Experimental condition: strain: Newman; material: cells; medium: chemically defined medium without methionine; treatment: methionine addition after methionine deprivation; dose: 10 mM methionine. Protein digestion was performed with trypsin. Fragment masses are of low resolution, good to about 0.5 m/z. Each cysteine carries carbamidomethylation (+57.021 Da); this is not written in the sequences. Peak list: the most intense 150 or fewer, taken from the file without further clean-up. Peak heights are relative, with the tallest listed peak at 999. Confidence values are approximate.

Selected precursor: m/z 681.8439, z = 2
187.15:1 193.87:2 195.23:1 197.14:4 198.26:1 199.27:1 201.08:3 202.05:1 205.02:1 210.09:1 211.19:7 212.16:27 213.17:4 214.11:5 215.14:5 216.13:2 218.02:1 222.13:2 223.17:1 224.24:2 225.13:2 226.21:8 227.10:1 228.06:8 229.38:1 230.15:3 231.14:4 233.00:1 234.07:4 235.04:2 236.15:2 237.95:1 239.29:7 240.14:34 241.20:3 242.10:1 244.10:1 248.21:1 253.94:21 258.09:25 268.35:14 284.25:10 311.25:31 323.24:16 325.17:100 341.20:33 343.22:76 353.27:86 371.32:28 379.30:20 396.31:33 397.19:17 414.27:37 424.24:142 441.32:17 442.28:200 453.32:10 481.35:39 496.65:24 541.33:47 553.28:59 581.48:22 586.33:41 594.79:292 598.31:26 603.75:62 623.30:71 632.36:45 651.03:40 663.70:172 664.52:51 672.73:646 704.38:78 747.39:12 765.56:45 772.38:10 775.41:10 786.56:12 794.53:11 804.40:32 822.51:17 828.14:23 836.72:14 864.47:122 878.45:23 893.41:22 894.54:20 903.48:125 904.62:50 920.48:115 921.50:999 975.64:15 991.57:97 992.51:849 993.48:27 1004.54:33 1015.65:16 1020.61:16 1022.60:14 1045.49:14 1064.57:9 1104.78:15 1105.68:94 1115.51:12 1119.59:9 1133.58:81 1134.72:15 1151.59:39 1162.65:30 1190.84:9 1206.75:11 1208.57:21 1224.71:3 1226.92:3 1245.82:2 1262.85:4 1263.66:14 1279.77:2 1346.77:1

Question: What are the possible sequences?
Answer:
1. VGTIAGCYVTEGK[+8.0142]	confident, 99%

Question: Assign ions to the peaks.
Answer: {"212.16": "y2", "341.20": "y3", "541.33": "y5", "704.38": "y6", "864.47": "y7", "921.50": "y8", "992.51": "y9", "1105.68": "y10", "553.28": "y10^2", "603.75": "y11^2", "632.36": "y12^2", "258.09": "b3", "371.32": "b4", "1151.59": "b11", "1208.57": "b12", "594.79": "y11-H2O^2", "623.30": "y12-H2O^2", "240.14": "b3-H2O", "353.27": "b4-H2O", "481.35": "b6-H2O", "804.40": "b8-H2O", "1004.54": "b10-H2O", "1133.58": "b11-H2O", "343.22": "a4", "414.27": "a5", "893.41": "a9", "424.24": "y4-H2O or b5-H2O", "442.28": "y4 or b5", "903.48": "b9-H2O or y8-H2O", "672.73": "precursor-H2O^2", "993.48": "y9+i", "1134.72": "b11-H2O+i"}

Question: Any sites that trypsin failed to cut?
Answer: It has none.

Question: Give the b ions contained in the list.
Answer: b3, b4, b11 and b12.

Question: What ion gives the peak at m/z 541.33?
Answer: The peak at m/z 541.33 comes from y5, that is, the last 5 residues (VTEGK), charge 1+.

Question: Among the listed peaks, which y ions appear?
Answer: y2, y3, y5, y6, y7, y8, y9, y10, y11 and y12.